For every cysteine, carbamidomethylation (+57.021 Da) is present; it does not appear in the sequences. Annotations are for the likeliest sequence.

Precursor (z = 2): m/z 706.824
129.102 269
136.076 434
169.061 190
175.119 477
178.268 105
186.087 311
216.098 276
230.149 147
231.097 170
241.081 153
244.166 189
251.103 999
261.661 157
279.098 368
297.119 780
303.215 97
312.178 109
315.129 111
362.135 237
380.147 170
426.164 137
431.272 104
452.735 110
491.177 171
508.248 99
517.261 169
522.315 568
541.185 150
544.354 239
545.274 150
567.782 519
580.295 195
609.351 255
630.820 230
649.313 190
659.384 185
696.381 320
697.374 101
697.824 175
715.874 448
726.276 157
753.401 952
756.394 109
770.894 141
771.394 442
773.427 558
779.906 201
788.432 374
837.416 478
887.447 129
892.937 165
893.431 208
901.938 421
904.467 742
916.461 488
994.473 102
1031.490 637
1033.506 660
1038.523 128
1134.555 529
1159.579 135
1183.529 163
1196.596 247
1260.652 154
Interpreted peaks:
175.119 y1
303.215 y2
431.272 y3
544.354 y4
659.384 y5
773.427 y6
904.467 y7
452.735 y7^2+
1033.506 y8
517.261 y8^2+
1134.555 y9
567.782 y9^2+
649.313 y10^2+
279.098 b2
380.147 b3
756.394 y6-NH3
887.447 y7-NH3
508.248 y8-H2O^2+
362.135 b3-H2O
491.177 b4-H2O
251.103 a2
697.824 p-H2O^2+
231.097 internal TE
136.076 imm Y
Candidate: DYTEMNDLQKR
Confidence in the match: 99%
Mods: none
Formula: C58H93N17O22S
Matched intensity: 41%
Protein: Glutathione peroxidase 1 (Gpx1, P11352)
Protein positions: 53-63
Species: Mus musculus
Precursor neutral mass: 1411.633 Da
Probable second peptide in the scan: EGQEDQGLTKDYGSSPLHR, charge 3, m/z 706.33; its peaks: y2 312.178, b3 315.129, y4 522.315, y5 609.351, y6 696.381, y7 753.401, y8 916.461, y9 1031.490, y10 1159.579

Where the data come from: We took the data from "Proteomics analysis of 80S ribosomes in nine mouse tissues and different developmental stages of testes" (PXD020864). Sampled organism(s): Mus musculus. Experimental condition: material: kidney; time: adult; extract: 80S ribosome (monosome) proteins. Digestion protease: trypsin. Instrument = Orbitrap Fusion Lumos; fragmentation = HCD.